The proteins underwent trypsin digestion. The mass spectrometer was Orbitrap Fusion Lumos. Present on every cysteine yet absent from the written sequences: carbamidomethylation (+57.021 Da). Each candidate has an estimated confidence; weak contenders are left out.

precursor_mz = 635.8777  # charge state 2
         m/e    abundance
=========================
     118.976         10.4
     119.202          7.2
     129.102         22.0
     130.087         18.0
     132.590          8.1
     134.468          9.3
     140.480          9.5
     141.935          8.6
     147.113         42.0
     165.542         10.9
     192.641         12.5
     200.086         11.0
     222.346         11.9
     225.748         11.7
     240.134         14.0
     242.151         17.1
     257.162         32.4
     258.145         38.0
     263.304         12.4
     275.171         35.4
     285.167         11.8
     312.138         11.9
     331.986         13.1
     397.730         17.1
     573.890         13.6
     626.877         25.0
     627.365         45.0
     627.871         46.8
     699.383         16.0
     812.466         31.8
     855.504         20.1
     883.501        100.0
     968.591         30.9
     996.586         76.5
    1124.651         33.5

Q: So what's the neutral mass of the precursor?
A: The expression (m/z − 1.00728) × 2 evaluates to 1269.741 Da.

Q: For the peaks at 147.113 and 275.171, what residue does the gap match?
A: Spacing 128.058 -> glutamine (Q), residue mass 128.059.

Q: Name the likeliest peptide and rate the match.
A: QRLEATLALQK
Match confidence: 0.99
Not ruled out: nothing close

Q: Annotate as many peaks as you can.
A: {"147.113": "y1", "275.171": "y2", "285.167": "b2", "699.383": "b6", "812.466": "b7", "883.501": "b8", "996.586": "b9", "1124.651": "b10", "129.102": "y1-H2O", "130.087": "y1-NH3", "257.162": "y2-H2O", "258.145": "y2-NH3", "855.504": "y8-H2O", "968.591": "y9-H2O", "397.730": "b7-H2O^2", "626.877": "precursor-H2O^2", "627.365": "precursor-NH3^2", "242.151": "internal-LQ", "627.871": "precursor-NH3^2+i"}

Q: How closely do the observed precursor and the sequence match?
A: The theoretical value, m/z 635.8775, yields a relative error of +0.3 ppm.

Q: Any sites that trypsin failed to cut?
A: Missed cleavages: 1; C-terminal to R2.

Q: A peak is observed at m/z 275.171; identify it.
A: Assignment for m/z 275.171: y2, i.e. the last 2 residues (QK), charge 1+.